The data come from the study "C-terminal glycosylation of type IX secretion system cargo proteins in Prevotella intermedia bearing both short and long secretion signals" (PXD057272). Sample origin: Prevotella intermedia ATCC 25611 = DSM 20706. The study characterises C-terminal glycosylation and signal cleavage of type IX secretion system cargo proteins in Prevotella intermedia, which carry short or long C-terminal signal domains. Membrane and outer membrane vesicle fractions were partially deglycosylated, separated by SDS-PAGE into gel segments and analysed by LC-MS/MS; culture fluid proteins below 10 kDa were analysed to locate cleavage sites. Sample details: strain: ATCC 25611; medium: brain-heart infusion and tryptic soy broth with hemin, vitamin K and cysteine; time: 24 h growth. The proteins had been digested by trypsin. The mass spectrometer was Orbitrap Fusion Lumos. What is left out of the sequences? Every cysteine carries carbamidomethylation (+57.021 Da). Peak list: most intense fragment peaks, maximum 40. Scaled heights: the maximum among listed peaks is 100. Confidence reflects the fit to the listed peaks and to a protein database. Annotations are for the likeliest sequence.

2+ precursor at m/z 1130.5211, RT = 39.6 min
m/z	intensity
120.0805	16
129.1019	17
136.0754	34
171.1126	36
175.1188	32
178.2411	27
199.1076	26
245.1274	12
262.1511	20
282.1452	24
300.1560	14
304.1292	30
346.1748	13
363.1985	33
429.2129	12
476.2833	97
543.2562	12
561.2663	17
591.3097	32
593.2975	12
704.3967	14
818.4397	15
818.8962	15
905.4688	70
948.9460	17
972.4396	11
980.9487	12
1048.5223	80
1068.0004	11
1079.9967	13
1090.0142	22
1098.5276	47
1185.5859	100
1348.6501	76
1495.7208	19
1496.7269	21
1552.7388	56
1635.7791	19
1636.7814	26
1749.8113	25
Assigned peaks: 175.1188 (y1 +R), 262.1511 (y2 +S), 363.1985 (y3 +T), 476.2833 (y4 +I), 591.3097 (y5 +D), 704.3967 (y6 +I), 818.4397 (y7 +N), 905.4688 (y8 +S), 1048.5223 (y9 +E(+14.02)), 1185.5859 (y10 +H), 593.2975 (y10²⁺), 1348.6501 (y11 +Y), 1495.7208 (y12 +F), 1552.7388 (y13 +G), 980.9487 (y16²⁺ +FNM(+15.99)), 1079.9967 (y18²⁺ +PT), 199.1076 (b2 +TP), 300.1560 (b3 +T), 561.2663 (b5 +FN), 245.1274 (y2-NH3), 346.1748 (y3-NH3), 1635.7791 (y14-CH4SO), 1749.8113 (y15-CH4SO), 948.9460 (y16-CH4SO²⁺), 972.4396 (y16-NH3²⁺), 282.1452 (b3-H2O), 429.2129 (b4-H2O), 543.2562 (b5-H2O), 171.1126 (a2), 1098.5276 (p-CH4SO²⁺), 120.0805 (imm F), 136.0754 (imm Y), 1496.7269 (y12 13C), 1636.7814 (y14-CH4SO 13C)
Rank 1: TPTFNM(+15.99)GFYHE(+14.02)SNIDITSR
ID confidence: 90%
Modifications: oxidation on M6 and methylation on E11
Formula: C99H146N26O33S
Theoretical neutral mass: 2259.0266 Da
Share of listed intensity explained: 90%
Backbone bonds with an ion: 17 of 18
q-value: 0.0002
Stretches of unproven order: F4-N5